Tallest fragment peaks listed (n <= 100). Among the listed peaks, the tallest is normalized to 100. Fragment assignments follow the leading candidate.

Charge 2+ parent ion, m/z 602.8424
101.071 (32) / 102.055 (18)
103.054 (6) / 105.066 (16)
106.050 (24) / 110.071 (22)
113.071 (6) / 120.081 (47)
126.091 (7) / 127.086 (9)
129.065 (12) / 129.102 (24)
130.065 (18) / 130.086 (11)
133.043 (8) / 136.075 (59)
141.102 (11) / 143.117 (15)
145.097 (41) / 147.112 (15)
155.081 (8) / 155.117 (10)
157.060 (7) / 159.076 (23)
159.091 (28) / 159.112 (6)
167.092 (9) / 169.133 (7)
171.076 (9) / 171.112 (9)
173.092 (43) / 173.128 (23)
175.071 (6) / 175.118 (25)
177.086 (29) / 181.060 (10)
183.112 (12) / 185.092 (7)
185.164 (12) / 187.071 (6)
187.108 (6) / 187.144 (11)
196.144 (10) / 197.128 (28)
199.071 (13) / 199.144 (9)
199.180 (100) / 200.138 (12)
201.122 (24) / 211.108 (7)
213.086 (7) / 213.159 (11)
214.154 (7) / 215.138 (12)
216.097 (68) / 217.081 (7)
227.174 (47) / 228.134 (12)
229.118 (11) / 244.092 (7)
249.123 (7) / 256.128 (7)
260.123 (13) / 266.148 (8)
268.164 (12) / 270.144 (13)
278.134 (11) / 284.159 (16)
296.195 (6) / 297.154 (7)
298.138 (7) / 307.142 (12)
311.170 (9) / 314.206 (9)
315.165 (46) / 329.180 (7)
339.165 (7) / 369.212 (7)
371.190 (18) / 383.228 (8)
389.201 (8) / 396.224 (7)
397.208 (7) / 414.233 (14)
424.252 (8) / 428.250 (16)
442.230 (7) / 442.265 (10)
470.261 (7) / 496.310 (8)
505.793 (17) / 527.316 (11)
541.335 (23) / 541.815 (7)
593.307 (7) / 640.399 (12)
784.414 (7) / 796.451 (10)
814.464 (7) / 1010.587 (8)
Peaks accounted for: 106.05 y1 | 177.09 y2 | 278.13 y3 | 227.17 b2 | 314.21 b3 | 442.27 b4 | 541.34 b5 | 640.40 b6 | 814.46 b8 | 159.08 y2-H2O | 260.12 y3-H2O | 296.20 b3-H2O | 424.25 b4-H2O | 796.45 b8-H2O | 1010.59 b10-H2O | 199.18 a2 | 297.15 internal SQV-H2O | 311.17 internal ISQ-H2O | 315.17 internal SQV | 329.18 internal ISQ | 389.20 internal SSIT | 414.23 internal SQVV | 428.25 internal ISQV | 101.07 Q immonium
Best candidate: LISQVVSSITAS
Estimated confidence: 99%
Also possible: -
Molecular formula: C52H93N13O19; Theoretical neutral mass: 1203.6711 Da; Intensity explained: 31%; Neutral mass: 1203.670 Da; Cleavage: one end was not made by the enzyme

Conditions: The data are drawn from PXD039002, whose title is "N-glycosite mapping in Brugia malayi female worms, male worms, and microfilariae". Biological source: Brugia malayi. Sample details: material: microfilariae; time: microfilariae; treatment: PNGase F deglycosylation in 18O water; extract: total tryptic peptides (no enrichment). For digestion, trypsin was used. The fragmentation method was HCD, and the measurements were made on Q Exactive.